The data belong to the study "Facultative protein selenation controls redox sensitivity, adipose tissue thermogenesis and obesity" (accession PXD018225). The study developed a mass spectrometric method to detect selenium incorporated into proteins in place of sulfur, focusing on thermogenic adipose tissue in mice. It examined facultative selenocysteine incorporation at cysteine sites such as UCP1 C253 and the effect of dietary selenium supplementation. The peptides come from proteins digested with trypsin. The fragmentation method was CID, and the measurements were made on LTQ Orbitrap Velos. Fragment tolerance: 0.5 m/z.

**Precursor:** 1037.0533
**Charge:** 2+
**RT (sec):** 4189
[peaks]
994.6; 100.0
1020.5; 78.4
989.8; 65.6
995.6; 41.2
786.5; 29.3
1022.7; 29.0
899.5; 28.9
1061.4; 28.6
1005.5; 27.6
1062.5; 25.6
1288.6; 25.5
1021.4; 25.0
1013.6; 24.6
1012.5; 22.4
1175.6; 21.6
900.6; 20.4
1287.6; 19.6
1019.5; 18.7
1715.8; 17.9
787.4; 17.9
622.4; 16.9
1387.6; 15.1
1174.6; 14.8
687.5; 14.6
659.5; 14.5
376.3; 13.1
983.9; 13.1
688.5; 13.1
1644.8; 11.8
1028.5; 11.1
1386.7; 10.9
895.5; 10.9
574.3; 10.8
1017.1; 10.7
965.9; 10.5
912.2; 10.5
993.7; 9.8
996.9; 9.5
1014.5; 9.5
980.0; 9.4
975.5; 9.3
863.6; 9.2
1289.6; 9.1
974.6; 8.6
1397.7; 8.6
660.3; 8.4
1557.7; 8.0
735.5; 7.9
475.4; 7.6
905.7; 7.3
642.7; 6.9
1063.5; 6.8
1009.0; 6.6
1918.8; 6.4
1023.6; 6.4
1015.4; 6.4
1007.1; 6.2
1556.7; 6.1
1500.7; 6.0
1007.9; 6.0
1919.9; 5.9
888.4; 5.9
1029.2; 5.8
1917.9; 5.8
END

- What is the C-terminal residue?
  Arginine (R).

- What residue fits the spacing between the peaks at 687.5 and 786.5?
  Subtraction gives 99.0, which matches the residue mass of valine (V) (99.1).

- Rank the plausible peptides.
  (+229.16)-EASGLVLLSSC(+125.05)PQTASR [99%]

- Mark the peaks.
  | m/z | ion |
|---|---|
| 994.6 | b(8)-H2O |
| 995.6 | b(8)-H2O M+1 |
| 786.5 | b(6) |
| 899.5 | b(7) |
| 1061.4 | y(9) |
| 1012.5 | b(8) |
| 900.6 | b(7) M+1 |
| 1287.6 | y(11) |
| 787.4 | b(6) M+1 |
| 1174.6 | y(10) |
| 687.5 | b(5) |
| 659.5 | y(6) or a(5) |
| 1386.7 | y(12) |
| 574.3 | b(4) |
| 974.6 | y(8) |
| 1556.7 | y(14) |